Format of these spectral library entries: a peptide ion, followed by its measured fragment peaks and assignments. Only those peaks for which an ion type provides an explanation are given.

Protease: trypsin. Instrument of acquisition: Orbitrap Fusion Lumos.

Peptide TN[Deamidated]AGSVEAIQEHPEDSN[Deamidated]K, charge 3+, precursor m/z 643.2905
189.087 | 423 a2
216.099 | 134 int(AGS)
217.082 | 833 b2
229.118 | 118 int(VE)
288.119 | 152 b3
300.156 | 135 int(VEA)
349.173 | 181 y3
599.272 | 151 y10 2+
634.800 | 259 y11 2+
690.297 | 1000 y6
699.314 | 344 y12 2+
748.849 | 118 y13 2+
809.337 | 132 y7-H2O
820.873 | 196 y15 2+
827.354 | 308 y7
956.398 | 255 y8
1066.449 | 164 y9-H2O
1067.432 | 314 y9-NH3
1084.453 | 369 y9
1197.545 | 309 y10
1268.574 | 297 y11
1397.621 | 199 y12
ID confidence: probable, 95%